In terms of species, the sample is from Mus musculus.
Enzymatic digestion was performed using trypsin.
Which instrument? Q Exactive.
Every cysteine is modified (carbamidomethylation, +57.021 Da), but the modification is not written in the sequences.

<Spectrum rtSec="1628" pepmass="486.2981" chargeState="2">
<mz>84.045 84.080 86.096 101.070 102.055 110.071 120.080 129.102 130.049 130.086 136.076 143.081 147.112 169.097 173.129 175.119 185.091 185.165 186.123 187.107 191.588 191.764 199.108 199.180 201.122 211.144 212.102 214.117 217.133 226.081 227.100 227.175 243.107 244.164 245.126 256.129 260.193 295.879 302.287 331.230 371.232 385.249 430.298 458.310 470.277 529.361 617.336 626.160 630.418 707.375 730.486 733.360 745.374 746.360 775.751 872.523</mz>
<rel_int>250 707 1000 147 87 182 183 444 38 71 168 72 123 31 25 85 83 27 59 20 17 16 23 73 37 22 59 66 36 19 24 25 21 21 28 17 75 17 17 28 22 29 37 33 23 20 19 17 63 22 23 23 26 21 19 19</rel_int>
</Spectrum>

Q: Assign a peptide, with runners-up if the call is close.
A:
  VNQTVVALK	confident

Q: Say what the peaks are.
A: 84.045 is imm(Q-NH3), 84.080 is imm(K-NH3), 86.096 is imm(L/I), 101.070 is imm(Q), 129.102 is y1-H2O, 130.086 is y1-NH3, 147.112 is y1, 186.123 is a2, 214.117 is b2, 260.193 is y2, 331.230 is y3, 371.232 is y7-NH3++, 430.298 is y4, 529.361 is y5, 630.418 is y6, 872.523 is y8

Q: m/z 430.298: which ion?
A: m/z: 430.298 | Ion: y4 | Description: the last 4 residues (VALK), charge 1+